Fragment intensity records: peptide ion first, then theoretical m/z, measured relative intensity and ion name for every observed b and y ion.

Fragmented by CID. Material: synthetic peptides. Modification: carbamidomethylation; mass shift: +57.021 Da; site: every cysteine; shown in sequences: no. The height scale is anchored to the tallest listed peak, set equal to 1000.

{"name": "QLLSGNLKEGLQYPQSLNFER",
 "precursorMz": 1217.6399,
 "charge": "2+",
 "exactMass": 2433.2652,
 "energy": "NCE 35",
 "peak_list": [[451.230, 20, "y(3)"], [565.273, 80, "y(4)"], [613.330, 10, "b(6)"], [678.357, 40, "y(5)"], [726.414, 20, "b(7)"], [765.389, 90, "y(6)"], [854.509, 40, "b(8)"], [893.448, 20, "y(7)"], [911.478, 50, "y(15)^2+"], [968.500, 40, "y(16)^2+"], [983.552, 30, "b(9)"], [990.500, 1000, "y(8)"], [992.529, 50, "b(18)^2+"], [997.010, 90, "y(17)^2+"], [1040.573, 110, "b(10)"], [1097.069, 170, "y(19)^2+"], [1153.658, 510, "b(11)"], [1281.716, 280, "b(12)"], [1394.706, 70, "y(11)"], [1444.779, 120, "b(13)"], [1451.728, 440, "y(12)"], [1580.770, 340, "y(13)"], [1669.891, 20, "b(15)"], [1708.865, 150, "y(14)"], [1821.949, 40, "y(15)"], [1870.007, 20, "b(17)"], [1935.992, 10, "y(16)"], [1993.014, 20, "y(17)"]]}

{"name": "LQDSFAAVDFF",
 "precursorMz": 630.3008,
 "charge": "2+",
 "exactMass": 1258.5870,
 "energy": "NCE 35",
 "peak_list": [[313.155, 20, "y(2)"], [428.182, 420, "y(3)"], [527.250, 190, "y(4)"], [591.277, 90, "b(5)"], [598.287, 190, "y(5)"], [662.314, 100, "b(6)"], [669.324, 60, "y(6)"], [733.352, 190, "b(7)"], [816.393, 20, "y(7)"], [832.420, 1000, "b(8)"], [947.447, 70, "b(9)"], [1018.452, 180, "y(9)"], [1094.515, 70, "b(10)"]]}

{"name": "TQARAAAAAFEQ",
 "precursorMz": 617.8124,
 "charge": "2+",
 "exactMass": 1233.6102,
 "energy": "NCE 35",
 "peak_list": [[230.114, 30, "b(2)"], [276.119, 160, "y(2)"], [300.167, 10, "b(6)^2+"], [301.151, 10, "b(3)"], [371.204, 30, "b(8)^2+"], [406.722, 40, "b(9)^2+"], [423.187, 540, "y(3)"], [457.252, 60, "b(4)"], [467.741, 10, "y(9)^2+"], [480.257, 110, "b(10)^2+"], [494.225, 390, "y(4)"], [503.259, 40, "y(10)^2+"], [528.289, 110, "b(5)"], [544.778, 420, "b(11)^2+"], [565.262, 280, "y(5)"], [567.289, 20, "y(11)^2+"], [599.326, 350, "b(6)"], [636.299, 130, "y(6)"], [670.363, 320, "b(7)"], [707.336, 40, "y(7)"], [741.400, 750, "b(8)"], [778.373, 40, "y(8)"], [812.437, 1000, "b(9)"], [934.474, 20, "y(9)"], [959.506, 680, "b(10)"], [1005.511, 100, "y(10)"], [1088.548, 650, "b(11)"]]}

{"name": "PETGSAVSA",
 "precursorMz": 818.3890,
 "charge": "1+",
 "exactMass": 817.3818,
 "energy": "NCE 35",
 "peak_list": [[328.150, 90, "b(3)"], [385.172, 60, "b(4)"], [472.204, 80, "b(5)"], [543.241, 320, "b(6)"], [592.294, 120, "y(7)"], [642.309, 1000, "b(7)"], [729.341, 360, "b(8)"]]}

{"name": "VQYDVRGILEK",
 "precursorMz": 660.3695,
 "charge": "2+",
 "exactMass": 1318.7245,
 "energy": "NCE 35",
 "peak_list": [[228.134, 310, "b(2)"], [276.155, 130, "y(2)"], [389.239, 240, "y(3)"], [391.198, 60, "b(3)"], [407.761, 230, "y(7)^2+"], [465.274, 20, "y(8)^2+"], [466.253, 10, "b(8)^2+"], [502.324, 20, "y(4)"], [506.225, 150, "b(4)"], [522.795, 20, "b(9)^2+"], [546.806, 490, "y(9)^2+"], [559.345, 180, "y(5)"], [587.317, 60, "b(10)^2+"], [605.293, 20, "b(5)"], [610.835, 580, "y(10)^2+"], [715.446, 170, "y(6)"], [761.394, 150, "b(6)"], [814.515, 890, "y(7)"], [818.416, 60, "b(7)"], [929.541, 340, "y(8)"], [931.500, 410, "b(8)"], [1044.584, 590, "b(9)"], [1092.605, 1000, "y(9)"], [1173.626, 580, "b(10)"], [1220.663, 20, "y(10)"]]}

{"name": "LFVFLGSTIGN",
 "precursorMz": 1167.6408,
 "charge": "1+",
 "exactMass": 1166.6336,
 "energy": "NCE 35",
 "peak_list": [[507.297, 91, "b(4)"], [548.267, 91, "y(6)"], [620.381, 227, "b(5)"], [661.352, 273, "y(7)"], [677.402, 409, "b(6)"], [764.434, 273, "b(7)"], [808.420, 318, "y(8)"], [865.482, 591, "b(8)"], [907.488, 91, "y(9)"], [978.566, 1000, "b(9)"], [1035.587, 682, "b(10)"]]}

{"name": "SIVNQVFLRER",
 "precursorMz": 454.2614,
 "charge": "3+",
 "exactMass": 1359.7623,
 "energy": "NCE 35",
 "peak_list": [[201.123, 140, "b(2)"], [300.192, 20, "b(3)"], [360.711, 10, "y(5)^2+"], [410.245, 20, "y(6)^2+"], [474.275, 20, "y(7)^2+"], [531.296, 170, "y(8)^2+"], [580.830, 1000, "y(9)^2+"]]}

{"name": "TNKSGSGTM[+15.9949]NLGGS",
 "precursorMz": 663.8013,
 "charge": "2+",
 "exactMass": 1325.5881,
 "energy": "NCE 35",
 "peak_list": [[216.098, 86, "b(2)"], [220.093, 17, "y(3)"], [333.177, 86, "y(4)"], [344.193, 190, "b(3)"], [431.225, 241, "b(4)"], [447.220, 138, "y(5)"], [488.246, 259, "b(5)"], [497.717, 103, "b(10)^2+"], [554.259, 638, "b(11)^2+"], [556.256, 483, "y(12)^2+"], [575.278, 604, "b(6)"], [582.769, 466, "b(12)^2+"], [594.255, 517, "y(6)"], [611.280, 379, "b(13)^2+"], [613.278, 241, "y(13)^2+"], [632.300, 1000, "b(7)"], [695.303, 172, "y(7)"], [733.348, 259, "b(8)"], [752.324, 396, "y(8)"], [839.356, 293, "y(9)"], [880.383, 276, "b(9)"], [896.378, 448, "y(10)"], [983.410, 724, "y(11)"], [994.426, 310, "b(10)"], [1107.510, 500, "b(11)"], [1111.505, 500, "y(12)"], [1164.531, 86, "b(12)"]]}

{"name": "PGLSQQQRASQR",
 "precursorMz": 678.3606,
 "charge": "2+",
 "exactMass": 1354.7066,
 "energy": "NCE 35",
 "peak_list": [[268.166, 227, "b(3)"], [303.178, 136, "y(2)"], [355.198, 136, "b(4)"], [373.207, 45, "y(6)^2+"], [390.210, 318, "y(3)"], [437.236, 91, "y(7)^2+"], [448.241, 136, "b(8)^2+"], [461.247, 773, "y(4)"], [483.256, 182, "b(5)"], [501.265, 182, "y(8)^2+"], [527.275, 182, "b(10)^2+"], [544.781, 227, "y(9)^2+"], [591.305, 227, "b(11)^2+"], [601.323, 227, "y(10)^2+"], [611.315, 182, "b(6)"], [617.348, 91, "y(5)"], [629.834, 182, "y(11)^2+"], [739.373, 136, "b(7)"], [745.406, 91, "y(6)"], [895.474, 455, "b(8)"], [966.512, 273, "b(9)"], [1053.544, 273, "b(10)"], [1181.602, 1000, "b(11)"]]}

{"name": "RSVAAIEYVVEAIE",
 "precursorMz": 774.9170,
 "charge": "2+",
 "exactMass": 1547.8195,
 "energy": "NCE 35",
 "peak_list": [[261.145, 40, "y(2)"], [332.182, 20, "y(3)"], [414.246, 10, "b(4)"], [461.224, 50, "y(4)"], [485.283, 20, "b(5)"], [495.274, 50, "b(9)^2+"], [544.809, 110, "b(10)^2+"], [560.293, 50, "y(5)"], [598.367, 70, "b(6)"], [609.330, 410, "b(11)^2+"], [644.848, 1000, "b(12)^2+"], [659.361, 30, "y(6)"], [701.390, 530, "b(13)^2+"], [727.410, 60, "b(7)"], [822.424, 30, "y(7)"], [890.473, 60, "b(8)"], [951.467, 40, "y(8)"], [989.541, 160, "b(9)"], [1088.610, 150, "b(10)"], [1217.652, 70, "b(11)"], [1288.690, 210, "b(12)"]]}

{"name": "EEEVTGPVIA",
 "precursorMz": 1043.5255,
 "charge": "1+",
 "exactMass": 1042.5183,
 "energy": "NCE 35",
 "peak_list": [[399.260, 90, "y(4)"], [456.282, 120, "y(5)"], [487.203, 20, "b(4)"], [557.329, 200, "y(6)"], [588.251, 40, "b(5)"], [645.273, 70, "b(6)"], [656.398, 50, "y(7)"], [742.325, 20, "b(7)"], [785.440, 30, "y(8)"], [841.394, 320, "b(8)"], [954.478, 1000, "b(9)"]]}